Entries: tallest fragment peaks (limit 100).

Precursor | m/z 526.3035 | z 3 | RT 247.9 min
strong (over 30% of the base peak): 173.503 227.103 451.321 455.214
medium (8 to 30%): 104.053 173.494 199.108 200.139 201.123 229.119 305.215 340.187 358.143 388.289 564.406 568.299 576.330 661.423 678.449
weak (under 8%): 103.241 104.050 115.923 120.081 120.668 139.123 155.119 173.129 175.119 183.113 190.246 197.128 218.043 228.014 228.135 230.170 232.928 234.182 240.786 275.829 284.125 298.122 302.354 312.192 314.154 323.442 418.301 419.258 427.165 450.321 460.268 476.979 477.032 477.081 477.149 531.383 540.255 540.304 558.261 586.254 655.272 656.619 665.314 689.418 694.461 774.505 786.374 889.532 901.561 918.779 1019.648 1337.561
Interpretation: ISMPEIDLNLK[+304.2071] (0.99)
PTMs: a TMTpro tag on K11
Theoretical neutral mass: 1575.8867 Da
Bond coverage: 6 of 10
Interpreted peaks:
m/z 451.32: y1
m/z 455.21: int(PEID)
m/z 564.41: y2
m/z 661.42: y3-NH3
m/z 201.12: b2
m/z 340.19: int(PEI)
m/z 678.45: y3
m/z 104.05: imm M
m/z 305.22: intact tag
m/z 568.30: int(PEIDL)
m/z 358.14: int(MPE)
m/z 183.11: b2-H2O
m/z 889.53: y5-NH3
m/z 774.51: y4-NH3
m/z 1019.65: y6
m/z 314.15: b3-H2O
m/z 540.26: b5-H2O
m/z 173.13: a2
m/z 558.26: b5
m/z 786.37: b7

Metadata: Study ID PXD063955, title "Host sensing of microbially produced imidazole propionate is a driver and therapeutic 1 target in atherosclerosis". The sample originates from Mus musculus. Protease for the digest: trypsin. The fragmentation method was HCD, and the measurements were made on Orbitrap Fusion.